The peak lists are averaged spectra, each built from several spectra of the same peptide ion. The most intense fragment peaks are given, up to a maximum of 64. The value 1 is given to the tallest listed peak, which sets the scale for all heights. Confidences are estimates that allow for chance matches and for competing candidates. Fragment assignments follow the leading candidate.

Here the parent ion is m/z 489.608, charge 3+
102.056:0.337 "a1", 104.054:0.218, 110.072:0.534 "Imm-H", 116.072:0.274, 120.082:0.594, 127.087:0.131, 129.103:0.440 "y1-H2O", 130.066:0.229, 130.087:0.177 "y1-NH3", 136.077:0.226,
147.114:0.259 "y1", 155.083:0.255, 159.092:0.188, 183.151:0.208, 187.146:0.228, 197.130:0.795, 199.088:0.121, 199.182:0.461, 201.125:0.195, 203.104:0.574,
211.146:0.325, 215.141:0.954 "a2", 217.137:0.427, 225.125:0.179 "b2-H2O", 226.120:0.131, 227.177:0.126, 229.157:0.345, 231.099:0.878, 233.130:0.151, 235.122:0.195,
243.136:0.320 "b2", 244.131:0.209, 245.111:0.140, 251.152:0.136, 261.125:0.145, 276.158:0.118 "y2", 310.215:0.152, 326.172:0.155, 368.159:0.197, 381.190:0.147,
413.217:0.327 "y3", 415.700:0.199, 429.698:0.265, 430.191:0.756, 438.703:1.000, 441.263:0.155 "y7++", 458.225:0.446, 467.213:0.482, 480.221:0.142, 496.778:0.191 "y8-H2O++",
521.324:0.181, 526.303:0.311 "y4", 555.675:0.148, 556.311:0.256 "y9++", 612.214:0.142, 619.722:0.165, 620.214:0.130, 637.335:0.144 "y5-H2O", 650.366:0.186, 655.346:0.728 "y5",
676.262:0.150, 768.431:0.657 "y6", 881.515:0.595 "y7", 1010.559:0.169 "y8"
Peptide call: ELITELIELHEK
P(correct): 99%
Next best: -
Mods: none; Formula: C66H111N15O22; Calculated monoisotopic mass: 1465.8028 Da; Explained intensity: 35%; Protein: PTS system N,N'-diacetylchitobiose-specific EIIA component (chbA, P69791); Residues: 102-113; Organism: Escherichia coli

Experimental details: The sample originates from Escherichia coli. The fragments were produced by HCD.